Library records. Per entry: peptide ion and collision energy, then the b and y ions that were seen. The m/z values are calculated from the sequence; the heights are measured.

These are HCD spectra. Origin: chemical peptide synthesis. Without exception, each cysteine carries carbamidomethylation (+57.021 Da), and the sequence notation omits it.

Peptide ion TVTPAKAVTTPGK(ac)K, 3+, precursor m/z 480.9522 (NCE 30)
mass_to_charge = 147.113 y = 100 label = y1, mass_to_charge = 201.123 y = 529 label = b2, mass_to_charge = 236.150 y = 150 label = y4++, mass_to_charge = 286.674 y = 20 label = y5++, mass_to_charge = 302.171 y = 100 label = b3, mass_to_charge = 317.218 y = 50 label = y2, mass_to_charge = 335.200 y = 10 label = b7++, mass_to_charge = 374.240 y = 80 label = y3, mass_to_charge = 471.293 y = 699 label = y4, mass_to_charge = 486.298 y = 140 label = y9++,
mass_to_charge = 521.816 y = 80 label = y10++, mass_to_charge = 570.343 y = 519 label = y11++, mass_to_charge = 572.340 y = 130 label = y5, mass_to_charge = 620.867 y = 999 label = y12++, mass_to_charge = 669.393 y = 110 label = b7, mass_to_charge = 670.401 y = 50 label = y13++, mass_to_charge = 673.388 y = 260 label = y6, mass_to_charge = 768.461 y = 10 label = b8, mass_to_charge = 772.456 y = 180 label = y7, mass_to_charge = 843.493 y = 280 label = y8,
mass_to_charge = 971.588 y = 80 label = y9, mass_to_charge = 1042.625 y = 60 label = y10

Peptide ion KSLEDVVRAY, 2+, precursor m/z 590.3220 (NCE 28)
mass_to_charge = 216.134 y = 285 label = b2, mass_to_charge = 409.219 y = 143 label = y3, mass_to_charge = 464.267 y = 285 label = b8++, mass_to_charge = 499.785 y = 143 label = b9++, mass_to_charge = 508.288 y = 143 label = y4, mass_to_charge = 573.288 y = 285 label = b5, mass_to_charge = 607.356 y = 428 label = y5, mass_to_charge = 722.383 y = 428 label = y6, mass_to_charge = 851.426 y = 428 label = y7, mass_to_charge = 964.510 y = 428 label = y8,
mass_to_charge = 1051.542 y = 999 label = y9

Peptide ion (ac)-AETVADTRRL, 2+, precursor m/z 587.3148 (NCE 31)
mass_to_charge = 243.098 y = 441 label = b2, mass_to_charge = 288.203 y = 163 label = y2, mass_to_charge = 330.693 y = 116 label = y5++, mass_to_charge = 344.145 y = 651 label = b3, mass_to_charge = 366.212 y = 93 label = y6++, mass_to_charge = 415.746 y = 116 label = y7++, mass_to_charge = 443.214 y = 209 label = b4, mass_to_charge = 466.270 y = 999 label = y8++, mass_to_charge = 514.251 y = 70 label = b5, mass_to_charge = 521.767 y = 511 label = b9++,
mass_to_charge = 545.352 y = 279 label = y4, mass_to_charge = 660.379 y = 70 label = y5, mass_to_charge = 731.416 y = 163 label = y6, mass_to_charge = 830.484 y = 46 label = y7, mass_to_charge = 886.427 y = 93 label = b8, mass_to_charge = 931.532 y = 46 label = y8

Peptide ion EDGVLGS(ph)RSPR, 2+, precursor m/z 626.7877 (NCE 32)
mass_to_charge = 175.119 y = 120 label = y1, mass_to_charge = 245.077 y = 20 label = b2, mass_to_charge = 272.172 y = 999 label = y2, mass_to_charge = 302.098 y = 130 label = b3, mass_to_charge = 370.166 y = 20 label = y6++, mass_to_charge = 401.167 y = 50 label = b4, mass_to_charge = 426.708 y = 40 label = y7++, mass_to_charge = 476.242 y = 30 label = y8++, mass_to_charge = 504.753 y = 180 label = y9++, mass_to_charge = 514.251 y = 20 label = b5,
mass_to_charge = 562.266 y = 50 label = y10++, mass_to_charge = 739.325 y = 150 label = y6, mass_to_charge = 852.409 y = 140 label = y7, mass_to_charge = 981.404 y = 60 label = b9

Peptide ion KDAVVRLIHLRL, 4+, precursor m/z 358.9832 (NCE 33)
mass_to_charge = 132.102 y = 60 label = y1, mass_to_charge = 244.129 y = 30 label = b2, mass_to_charge = 269.677 y = 230 label = y4++, mass_to_charge = 288.203 y = 360 label = y2, mass_to_charge = 315.166 y = 20 label = b3, mass_to_charge = 326.219 y = 20 label = y5++, mass_to_charge = 335.206 y = 60 label = b6++, mass_to_charge = 340.566 y = 30 label = y8+++, mass_to_charge = 373.589 y = 100 label = y9+++, mass_to_charge = 382.761 y = 20 label = y6++,
mass_to_charge = 391.748 y = 40 label = b7++, mass_to_charge = 397.268 y = 150 label = y10+++, mass_to_charge = 401.287 y = 629 label = y3, mass_to_charge = 414.235 y = 10 label = b4, mass_to_charge = 435.610 y = 140 label = y11+++, mass_to_charge = 448.290 y = 20 label = b8++, mass_to_charge = 460.811 y = 120 label = y7++, mass_to_charge = 510.345 y = 889 label = y8++, mass_to_charge = 538.346 y = 410 label = y4, mass_to_charge = 559.880 y = 999 label = y9++,
mass_to_charge = 595.398 y = 180 label = y10++, mass_to_charge = 651.430 y = 90 label = y5, mass_to_charge = 764.514 y = 60 label = y6

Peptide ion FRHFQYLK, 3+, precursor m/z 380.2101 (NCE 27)
mass_to_charge = 147.113 y = 390 label = y1, mass_to_charge = 221.121 y = 160 label = b3++, mass_to_charge = 260.197 y = 150 label = y2, mass_to_charge = 294.656 y = 60 label = b4++, mass_to_charge = 304.177 y = 250 label = b2, mass_to_charge = 349.697 y = 80 label = y5++, mass_to_charge = 358.685 y = 999 label = b5++, mass_to_charge = 423.260 y = 230 label = y3, mass_to_charge = 440.217 y = 420 label = b6++, mass_to_charge = 441.236 y = 609 label = b3,
mass_to_charge = 496.277 y = 80 label = y7++, mass_to_charge = 496.759 y = 70 label = b7++, mass_to_charge = 551.319 y = 140 label = y4, mass_to_charge = 588.304 y = 230 label = b4, mass_to_charge = 698.387 y = 90 label = y5, mass_to_charge = 716.363 y = 410 label = b5, mass_to_charge = 879.426 y = 200 label = b6

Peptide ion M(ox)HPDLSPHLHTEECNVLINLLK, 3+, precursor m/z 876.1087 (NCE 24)
mass_to_charge = 147.113 y = 50 label = y1, mass_to_charge = 260.197 y = 50 label = y2, mass_to_charge = 285.102 y = 470 label = b2, mass_to_charge = 373.281 y = 30 label = y3, mass_to_charge = 466.208 y = 50 label = b8++, mass_to_charge = 487.324 y = 30 label = y4, mass_to_charge = 522.750 y = 30 label = b9++, mass_to_charge = 591.280 y = 70 label = b10++, mass_to_charge = 600.408 y = 40 label = y5, mass_to_charge = 641.803 y = 50 label = b11++,
mass_to_charge = 706.325 y = 60 label = b12++, mass_to_charge = 791.917 y = 130 label = y13++, mass_to_charge = 957.417 y = 70 label = b16++, mass_to_charge = 965.514 y = 70 label = y16++, mass_to_charge = 1013.959 y = 100 label = b17++, mass_to_charge = 1044.493 y = 130 label = b9, mass_to_charge = 1065.572 y = 40 label = y18++, mass_to_charge = 1070.501 y = 40 label = b18++, mass_to_charge = 1127.523 y = 60 label = b19++, mass_to_charge = 1171.612 y = 999 label = y20++,
mass_to_charge = 1184.065 y = 50 label = b20++, mass_to_charge = 1240.607 y = 60 label = b21++, mass_to_charge = 1445.767 y = 50 label = y12

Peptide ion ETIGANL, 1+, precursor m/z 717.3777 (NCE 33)
mass_to_charge = 231.098 y = 646 label = b2, mass_to_charge = 246.145 y = 999 label = y2, mass_to_charge = 317.182 y = 176 label = y3, mass_to_charge = 344.182 y = 103 label = b3, mass_to_charge = 374.203 y = 323 label = y4, mass_to_charge = 401.203 y = 382 label = b4, mass_to_charge = 472.240 y = 250 label = b5, mass_to_charge = 487.287 y = 397 label = y5, mass_to_charge = 586.283 y = 103 label = b6

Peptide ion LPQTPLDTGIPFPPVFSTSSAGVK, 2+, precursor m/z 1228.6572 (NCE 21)
mass_to_charge = 303.203 y = 60 label = y3, mass_to_charge = 339.203 y = 30 label = b3, mass_to_charge = 374.240 y = 10 label = y4, mass_to_charge = 440.250 y = 200 label = b4, mass_to_charge = 461.272 y = 20 label = y5, mass_to_charge = 537.303 y = 20 label = b5, mass_to_charge = 548.304 y = 30 label = y6, mass_to_charge = 649.352 y = 10 label = y7, mass_to_charge = 650.387 y = 70 label = b6, mass_to_charge = 736.384 y = 70 label = y8,
mass_to_charge = 765.414 y = 260 label = b7, mass_to_charge = 866.462 y = 90 label = b8, mass_to_charge = 883.452 y = 60 label = y9, mass_to_charge = 923.483 y = 50 label = b9, mass_to_charge = 1009.036 y = 160 label = y20++, mass_to_charge = 1036.567 y = 849 label = b10, mass_to_charge = 1059.560 y = 60 label = y21++, mass_to_charge = 1079.573 y = 20 label = y11, mass_to_charge = 1123.589 y = 100 label = y22++, mass_to_charge = 1133.620 y = 10 label = b11,
mass_to_charge = 1172.115 y = 110 label = y23++, mass_to_charge = 1176.626 y = 350 label = y12, mass_to_charge = 1280.688 y = 240 label = b12, mass_to_charge = 1323.694 y = 20 label = y13, mass_to_charge = 1420.747 y = 999 label = y14, mass_to_charge = 1533.831 y = 30 label = y15, mass_to_charge = 1573.862 y = 20 label = b15, mass_to_charge = 1590.853 y = 60 label = y16, mass_to_charge = 1691.900 y = 100 label = y17, mass_to_charge = 1720.931 y = 20 label = b16,
mass_to_charge = 1806.927 y = 20 label = y18, mass_to_charge = 1807.963 y = 20 label = b17

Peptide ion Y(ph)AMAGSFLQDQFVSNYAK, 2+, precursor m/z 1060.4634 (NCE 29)
mass_to_charge = 147.113 y = 140 label = y1, mass_to_charge = 218.150 y = 130 label = y2, mass_to_charge = 315.074 y = 769 label = b2, mass_to_charge = 381.213 y = 110 label = y3, mass_to_charge = 446.115 y = 809 label = b3, mass_to_charge = 495.256 y = 150 label = y4, mass_to_charge = 517.152 y = 100 label = b4, mass_to_charge = 574.173 y = 180 label = b5, mass_to_charge = 582.288 y = 999 label = y5, mass_to_charge = 681.357 y = 350 label = y6,
mass_to_charge = 828.425 y = 410 label = y7, mass_to_charge = 921.358 y = 90 label = b8, mass_to_charge = 956.484 y = 180 label = y8, mass_to_charge = 1071.510 y = 769 label = y9, mass_to_charge = 1199.569 y = 909 label = y10, mass_to_charge = 1312.653 y = 849 label = y11, mass_to_charge = 1459.722 y = 410 label = y12, mass_to_charge = 1546.754 y = 380 label = y13, mass_to_charge = 1603.775 y = 849 label = y14, mass_to_charge = 1674.812 y = 130 label = y15

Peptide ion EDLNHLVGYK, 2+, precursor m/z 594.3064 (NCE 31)
mass_to_charge = 147.113 y = 859 label = y1, mass_to_charge = 245.077 y = 559 label = b2, mass_to_charge = 310.176 y = 270 label = y2, mass_to_charge = 358.161 y = 90 label = b3, mass_to_charge = 358.708 y = 150 label = y6++, mass_to_charge = 367.198 y = 999 label = y3, mass_to_charge = 415.730 y = 320 label = y7++, mass_to_charge = 466.266 y = 579 label = y4, mass_to_charge = 472.204 y = 30 label = b4, mass_to_charge = 472.272 y = 549 label = y8++,
mass_to_charge = 529.785 y = 390 label = y9++, mass_to_charge = 579.350 y = 490 label = y5, mass_to_charge = 609.263 y = 310 label = b5, mass_to_charge = 716.409 y = 609 label = y6, mass_to_charge = 722.347 y = 350 label = b6, mass_to_charge = 821.415 y = 250 label = b7, mass_to_charge = 830.452 y = 509 label = y7, mass_to_charge = 878.437 y = 210 label = b8, mass_to_charge = 943.536 y = 170 label = y8, mass_to_charge = 1041.500 y = 140 label = b9,
mass_to_charge = 1058.563 y = 60 label = y9

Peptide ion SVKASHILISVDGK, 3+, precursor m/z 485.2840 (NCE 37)
mass_to_charge = 147.113 y = 260 label = y1, mass_to_charge = 187.108 y = 290 label = b2, mass_to_charge = 204.134 y = 999 label = y2, mass_to_charge = 305.669 y = 330 label = b6++, mass_to_charge = 319.161 y = 619 label = y3, mass_to_charge = 362.211 y = 180 label = b7++, mass_to_charge = 386.240 y = 30 label = b4, mass_to_charge = 418.230 y = 150 label = y4, mass_to_charge = 418.753 y = 50 label = b8++, mass_to_charge = 473.272 y = 30 label = b5,
mass_to_charge = 491.290 y = 80 label = y9++, mass_to_charge = 505.262 y = 619 label = y5, mass_to_charge = 610.331 y = 889 label = b6, mass_to_charge = 618.346 y = 350 label = y6, mass_to_charge = 634.372 y = 100 label = y12++, mass_to_charge = 723.415 y = 130 label = b7, mass_to_charge = 731.430 y = 360 label = y7, mass_to_charge = 844.514 y = 90 label = y8

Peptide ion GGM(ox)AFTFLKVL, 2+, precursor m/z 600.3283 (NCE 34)
mass_to_charge = 132.102 y = 180 label = y1, mass_to_charge = 231.170 y = 300 label = y2, mass_to_charge = 262.086 y = 999 label = b3, mass_to_charge = 333.123 y = 380 label = b4, mass_to_charge = 359.265 y = 779 label = y3, mass_to_charge = 472.349 y = 220 label = y4, mass_to_charge = 480.191 y = 100 label = b5, mass_to_charge = 581.239 y = 60 label = b6, mass_to_charge = 619.418 y = 130 label = y5, mass_to_charge = 720.465 y = 280 label = y6,
mass_to_charge = 728.307 y = 70 label = b7, mass_to_charge = 841.391 y = 100 label = b8, mass_to_charge = 867.534 y = 220 label = y7, mass_to_charge = 938.571 y = 170 label = y8

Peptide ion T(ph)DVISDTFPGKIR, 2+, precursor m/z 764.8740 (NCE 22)
mass_to_charge = 175.119 y = 120 label = y1, mass_to_charge = 288.203 y = 60 label = y2, mass_to_charge = 396.117 y = 579 label = b3, mass_to_charge = 473.319 y = 40 label = y4, mass_to_charge = 509.201 y = 200 label = b4, mass_to_charge = 510.777 y = 140 label = y9++, mass_to_charge = 567.319 y = 779 label = y10++, mass_to_charge = 570.372 y = 669 label = y5, mass_to_charge = 616.854 y = 739 label = y11++, mass_to_charge = 674.367 y = 470 label = y12++,
mass_to_charge = 711.260 y = 60 label = b6, mass_to_charge = 717.441 y = 240 label = y6, mass_to_charge = 818.488 y = 410 label = y7, mass_to_charge = 933.515 y = 280 label = y8, mass_to_charge = 1020.547 y = 999 label = y9, mass_to_charge = 1133.631 y = 470 label = y10